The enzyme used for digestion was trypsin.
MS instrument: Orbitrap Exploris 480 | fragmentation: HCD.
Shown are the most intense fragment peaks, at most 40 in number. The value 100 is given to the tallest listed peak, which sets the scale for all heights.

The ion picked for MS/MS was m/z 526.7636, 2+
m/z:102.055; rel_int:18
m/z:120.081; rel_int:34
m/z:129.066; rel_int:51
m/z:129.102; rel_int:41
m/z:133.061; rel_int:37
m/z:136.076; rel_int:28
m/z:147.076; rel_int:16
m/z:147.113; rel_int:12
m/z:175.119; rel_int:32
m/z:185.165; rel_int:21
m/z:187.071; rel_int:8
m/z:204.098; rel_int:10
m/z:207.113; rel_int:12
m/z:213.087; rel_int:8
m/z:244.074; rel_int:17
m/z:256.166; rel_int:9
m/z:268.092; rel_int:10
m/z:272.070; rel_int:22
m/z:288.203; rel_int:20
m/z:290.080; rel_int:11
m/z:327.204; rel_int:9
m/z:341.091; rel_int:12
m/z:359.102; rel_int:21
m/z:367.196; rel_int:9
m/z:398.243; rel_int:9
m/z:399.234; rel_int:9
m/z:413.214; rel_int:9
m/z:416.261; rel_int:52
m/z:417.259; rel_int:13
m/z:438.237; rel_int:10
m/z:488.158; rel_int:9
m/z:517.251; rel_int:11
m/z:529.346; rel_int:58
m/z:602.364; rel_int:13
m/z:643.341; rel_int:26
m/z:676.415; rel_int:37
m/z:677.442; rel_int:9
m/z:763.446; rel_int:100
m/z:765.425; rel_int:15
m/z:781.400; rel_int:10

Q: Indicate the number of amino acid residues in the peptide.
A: It has 8 residues.

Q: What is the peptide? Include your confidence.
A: EC[+57.0215]SFIQLR
ID confidence: 0.99
Next best: n/a

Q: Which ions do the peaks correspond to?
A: a1 (102.06) | immonium F (120.08) | y1 (175.12) | b2-H2O (272.07) | y2 (288.20) | b2 (290.08) | b3-H2O (359.10) | y3-NH3 (399.23) | y3 (416.26) | y4 (529.35) | y5 (676.42) | y6 (763.45)

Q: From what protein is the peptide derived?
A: Imidazolonepropionase (hutI, A0A6N2RDH4, Bacteroides intestinalis), residues 121 to 128.

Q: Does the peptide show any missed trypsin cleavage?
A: None were missed.

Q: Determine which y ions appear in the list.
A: y1, y2, y3, y4, y5 and y6.

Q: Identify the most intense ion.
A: Peak m/z 763.446 -> y6: the last 6 residues (SFIQLR), charge 1+.